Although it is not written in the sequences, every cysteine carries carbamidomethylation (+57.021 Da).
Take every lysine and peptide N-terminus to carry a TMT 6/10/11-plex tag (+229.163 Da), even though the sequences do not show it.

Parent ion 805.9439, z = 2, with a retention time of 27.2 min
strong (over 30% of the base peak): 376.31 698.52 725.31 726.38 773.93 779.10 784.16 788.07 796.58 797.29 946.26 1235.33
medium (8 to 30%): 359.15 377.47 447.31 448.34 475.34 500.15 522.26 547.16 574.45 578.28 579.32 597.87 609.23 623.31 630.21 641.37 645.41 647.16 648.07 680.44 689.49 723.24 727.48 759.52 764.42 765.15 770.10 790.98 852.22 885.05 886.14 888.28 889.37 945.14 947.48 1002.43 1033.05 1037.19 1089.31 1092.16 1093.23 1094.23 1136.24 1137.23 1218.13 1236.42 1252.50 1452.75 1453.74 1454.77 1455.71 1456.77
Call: EYSNENAVVK - secure, 99%
Modified residues: only the fixed ones | Elemental formula: C65[13C]8H117N15[15N]2O23 | Calculated mass: 1609.8717 Da | Mass error: +0.9 ppm | Explained intensity: 29% | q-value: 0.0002 | From protein: Receptor-interacting serine/threonine-protein kinase 1 (RIPK1, Q13546) | Position in protein: 307-316 | Neutral mass: 1609.873 Da | Order taken from the database: none
Marked peaks: b1+ at 359.15 | y1+ at 376.31 | y1+ iso1 at 377.47 | y2+ at 475.34 | b2+ at 522.26 | y3+ at 574.45 | b3+ at 609.23 | y4+ at 645.41 | b4+ at 723.24 | y5+ at 759.52 | prec-H2O++ at 797.29 | b5+ at 852.22 | y6+ at 888.28 | y6+ iso1 at 889.37 | y7+ at 1002.43 | y8+ at 1089.31 | b9+ at 1235.33 | b9+ iso1 at 1236.42 | y9+ at 1252.50

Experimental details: The specimen is from Homo sapiens. Recorded for this sample: run type: fraction series; material: hiPSC-derived pancreatic endocrine cells and adult pancreatic islets (mixed in TMT pool); extract: basic pH reversed-phase peptide fraction. The proteins were cleaved with trypsin. The spectra come from Orbitrap Fusion, and fragmentation was by CID. Expect fragment mass errors of up to 0.5 m/z.